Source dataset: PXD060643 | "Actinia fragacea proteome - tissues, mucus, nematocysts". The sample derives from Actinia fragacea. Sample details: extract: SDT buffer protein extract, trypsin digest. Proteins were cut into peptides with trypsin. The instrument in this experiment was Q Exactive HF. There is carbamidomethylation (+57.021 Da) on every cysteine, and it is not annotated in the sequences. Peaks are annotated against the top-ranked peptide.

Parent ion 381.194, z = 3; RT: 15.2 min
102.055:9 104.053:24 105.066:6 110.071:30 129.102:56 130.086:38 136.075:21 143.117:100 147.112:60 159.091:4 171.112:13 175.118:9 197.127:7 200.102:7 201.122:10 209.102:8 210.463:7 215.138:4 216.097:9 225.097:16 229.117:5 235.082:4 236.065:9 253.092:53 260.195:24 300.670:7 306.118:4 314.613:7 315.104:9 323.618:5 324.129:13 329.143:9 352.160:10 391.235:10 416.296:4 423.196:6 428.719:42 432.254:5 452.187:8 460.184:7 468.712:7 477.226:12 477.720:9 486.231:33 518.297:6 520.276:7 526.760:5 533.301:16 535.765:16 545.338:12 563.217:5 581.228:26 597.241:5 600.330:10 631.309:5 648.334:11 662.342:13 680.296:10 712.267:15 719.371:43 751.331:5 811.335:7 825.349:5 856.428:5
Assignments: y1 147.112, y2 260.195, y3 391.235, y4 520.276, y5 648.334, y6 719.371, y7 856.428, y7^2+ 428.719, y8^2+ 486.231, y9^2+ 535.765, b2 171.112, b4 423.196, b7 751.331, y1-H2O 129.102, y1-NH3 130.086, y5-NH3 631.309, y8-H2O^2+ 477.226, y8-NH3^2+ 477.720, y9-H2O^2+ 526.760, a2 143.117, internal-AQ 200.102, internal-HA 209.102, internal-DH-CO 225.097, internal-DH 253.092, internal-DHA 324.129, internal-AQE 329.143, internal-VDH 352.160, internal-DHAQ 452.187, internal-AQEM 460.184, E immonium 102.055, M immonium 104.053, H immonium 110.071
First choice: AVDHAQEMLK
Est. probability: 0.99
Mods: none | Chemical formula: C48H80N14O16S | Calculated mass: 1140.5597 Da | Share of listed intensity explained: 72% | Bonds covered: 9 of 9 | Order taken from the database: none